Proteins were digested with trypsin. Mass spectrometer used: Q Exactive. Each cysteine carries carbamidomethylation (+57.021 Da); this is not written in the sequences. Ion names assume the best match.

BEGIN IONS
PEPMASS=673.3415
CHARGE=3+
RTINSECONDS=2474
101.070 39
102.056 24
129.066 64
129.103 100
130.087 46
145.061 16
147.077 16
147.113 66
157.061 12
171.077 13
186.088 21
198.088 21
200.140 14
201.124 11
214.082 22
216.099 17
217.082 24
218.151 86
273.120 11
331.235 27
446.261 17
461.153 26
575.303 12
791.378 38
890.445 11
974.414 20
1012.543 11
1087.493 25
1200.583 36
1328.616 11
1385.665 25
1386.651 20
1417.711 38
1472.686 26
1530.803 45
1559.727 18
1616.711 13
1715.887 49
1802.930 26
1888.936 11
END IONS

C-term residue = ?
The residue is lysine (K).

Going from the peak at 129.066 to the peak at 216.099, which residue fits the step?
The gap amounts to 87.033; the matching residue is serine (S) at residue mass 87.032.

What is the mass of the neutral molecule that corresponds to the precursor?
It is 2017.003 Da, since (m/z − 1.00728) × 3 gives that value.

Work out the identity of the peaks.
a2 = 101.07, imm(E) = 102.06, b2 = 129.07, y1-18 = 129.10, y1-17 = 130.09, internal GS = 145.06, y1 = 147.11, internal GQ = 186.09, b3-18 = 198.09, y2-18 = 200.14, y2-17 = 201.12, b3 = 216.10, internal SE = 217.08, y2 = 218.15, internal SGQ = 273.12, y3 = 331.24, y4 = 446.26, internal SEED = 461.15, y5 = 575.30, y7 = 791.38, y8 = 890.45, y12 = 1417.71, y13 = 1530.80, y15 = 1715.89, y16 = 1802.93

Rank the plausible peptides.
AGSSGQLLREEVSEEDIAK (99%)